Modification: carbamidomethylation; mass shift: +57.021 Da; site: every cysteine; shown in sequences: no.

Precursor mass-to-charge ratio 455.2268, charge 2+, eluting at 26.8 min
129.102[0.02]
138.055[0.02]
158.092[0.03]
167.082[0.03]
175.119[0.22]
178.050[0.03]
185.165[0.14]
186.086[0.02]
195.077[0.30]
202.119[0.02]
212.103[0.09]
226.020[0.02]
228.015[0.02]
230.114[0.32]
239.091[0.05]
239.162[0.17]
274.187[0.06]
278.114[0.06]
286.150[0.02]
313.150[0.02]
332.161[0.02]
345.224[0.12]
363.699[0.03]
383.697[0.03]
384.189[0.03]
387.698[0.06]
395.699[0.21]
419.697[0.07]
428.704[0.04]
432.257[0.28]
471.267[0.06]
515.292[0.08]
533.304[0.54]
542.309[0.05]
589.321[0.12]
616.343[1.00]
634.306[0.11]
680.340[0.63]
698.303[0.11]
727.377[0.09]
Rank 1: TQM(+15.99)TSAVR, probability 99%
Theoretical neutral mass: 908.4386 Da; Precursor error: +0.5 ppm; Intensity explained: 68%; Backbone bonds with an ion: 6 of 7; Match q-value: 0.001; Source protein: DNA-dependent protein kinase catalytic subunit (PRKDC, P78527); Residues: 206-213; Taxon: Homo sapiens
Peak identities:
ion	m/z
y6-CH4SO	616.343
y6	680.340
y5	533.304
b2	230.114
y4	432.257
y1	175.119
y7-H2O^2+	395.699
y3	345.224
b2-H2O	212.103
y5-H2O	515.292
y2	274.187
y1-NH3	158.092
y6-NH3^2+	332.161
a2	202.119
b3-CH4SO	313.150

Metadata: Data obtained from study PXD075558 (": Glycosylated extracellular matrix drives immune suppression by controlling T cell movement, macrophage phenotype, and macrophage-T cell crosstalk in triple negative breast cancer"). Species of origin: Homo sapiens. Enzyme used for proteolysis: trypsin. Spectrometer: Q Exactive.